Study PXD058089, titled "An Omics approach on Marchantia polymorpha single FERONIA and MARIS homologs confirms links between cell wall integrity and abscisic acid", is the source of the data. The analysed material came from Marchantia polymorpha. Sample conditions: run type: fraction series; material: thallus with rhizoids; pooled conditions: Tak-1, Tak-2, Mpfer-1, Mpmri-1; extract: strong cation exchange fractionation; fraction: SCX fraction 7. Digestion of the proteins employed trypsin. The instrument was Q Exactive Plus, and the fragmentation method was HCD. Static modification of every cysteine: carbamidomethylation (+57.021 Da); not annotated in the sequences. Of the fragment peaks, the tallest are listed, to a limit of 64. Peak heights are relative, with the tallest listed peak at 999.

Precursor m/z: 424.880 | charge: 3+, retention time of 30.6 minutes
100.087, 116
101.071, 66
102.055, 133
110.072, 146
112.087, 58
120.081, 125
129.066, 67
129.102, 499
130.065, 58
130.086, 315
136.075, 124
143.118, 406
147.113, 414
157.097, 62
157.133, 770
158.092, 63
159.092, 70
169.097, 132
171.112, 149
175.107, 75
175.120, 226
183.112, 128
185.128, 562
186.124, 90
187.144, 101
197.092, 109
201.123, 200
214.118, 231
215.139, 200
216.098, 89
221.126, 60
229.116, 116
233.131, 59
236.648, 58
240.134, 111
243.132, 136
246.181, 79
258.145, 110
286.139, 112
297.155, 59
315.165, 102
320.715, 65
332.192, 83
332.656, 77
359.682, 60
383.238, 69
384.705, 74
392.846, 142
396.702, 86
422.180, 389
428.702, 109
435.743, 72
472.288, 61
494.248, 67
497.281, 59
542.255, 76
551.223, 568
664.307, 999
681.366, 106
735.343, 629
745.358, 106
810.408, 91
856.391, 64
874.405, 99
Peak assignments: 147.11 y1, 246.18 y2, 383.24 y3, 497.28 y4, 745.36 y6, 874.41 y7, 494.25 y8++, 229.12 b2, 286.14 b3, 129.10 y1-H2O, 130.09 y1-NH3, 681.37 y6-CH4SO, 810.41 y7-CH4SO, 856.39 y7-H2O, 428.70 y7-H2O++, 201.12 a2, 258.15 a3, 102.06 immonium E, 110.07 immonium H
Likeliest peptide: LDGLEM(ox)TNHVK - confident
Mods: oxidation on M6
Calculated mass: 1271.6180 Da
Cleavages seen: 8 of 10
Source protein: Late embryogenesis abundant protein LEA-2 subgroup domain-containing protein (AXG93_1842s1200, A0A176WGH9)
Position in protein: 169-179
Species: Marchantia polymorpha
Measured neutral mass: 1271.618 Da
Order taken from the database: L1-D2, M6-T7